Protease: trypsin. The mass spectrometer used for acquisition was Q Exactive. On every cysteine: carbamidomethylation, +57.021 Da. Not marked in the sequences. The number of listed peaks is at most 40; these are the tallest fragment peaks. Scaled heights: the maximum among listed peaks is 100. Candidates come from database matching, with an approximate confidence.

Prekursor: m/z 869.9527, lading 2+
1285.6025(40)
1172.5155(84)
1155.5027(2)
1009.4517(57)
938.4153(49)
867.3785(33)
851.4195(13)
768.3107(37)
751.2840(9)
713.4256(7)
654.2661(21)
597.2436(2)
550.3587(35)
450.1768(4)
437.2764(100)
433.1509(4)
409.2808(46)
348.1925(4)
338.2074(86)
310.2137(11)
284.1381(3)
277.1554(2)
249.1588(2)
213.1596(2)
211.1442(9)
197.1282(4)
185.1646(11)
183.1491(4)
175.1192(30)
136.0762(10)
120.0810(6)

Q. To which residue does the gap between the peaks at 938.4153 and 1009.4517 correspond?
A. The spacing comes out at 71.0364. That corresponds to alanine (A), residue mass 71.0371.

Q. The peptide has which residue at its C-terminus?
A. It is arginine (R).

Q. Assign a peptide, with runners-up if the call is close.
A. QILVIYAAVNGFCDR
ID confidence: confident
Other candidates: -

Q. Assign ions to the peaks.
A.
* 437.2764 = b4-NH3
* 338.2074 = b3-NH3
* 1172.5155 = y10
* 1009.4517 = y9
* 938.4153 = y8
* 1285.6025 = y11
* 768.3107 = y6
* 550.3587 = b5-NH3
* 867.3785 = y7
* 175.1192 = y1
* 654.2661 = y5
* 185.1646 = int(LV-CO)
* 136.0762 = imm. Y
* 751.2840 = y6-NH3
* 713.4256 = b6-NH3
* 120.0810 = imm. F
* 433.1509 = y3-NH3
* 348.1925 = int(IYA)
* 450.1768 = y3
* 249.1588 = int(IY-CO)
* 597.2436 = y4
* 213.1596 = int(LV)
* 277.1554 = int(IY)

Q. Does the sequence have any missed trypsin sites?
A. Missed sites: 0.

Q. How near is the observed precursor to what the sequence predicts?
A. The computed m/z is 869.9509; the error is therefore +2.1 ppm.

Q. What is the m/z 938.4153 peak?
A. m/z: 938.4153 | Ion: y8 | Description: the last 8 residues (AVNGFCDR), charge 1+

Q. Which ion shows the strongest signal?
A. You are looking at b4-NH3 at m/z 437.2764, which corresponds to the first 4 residues (QILV), charge 1+ after loss of ammonia.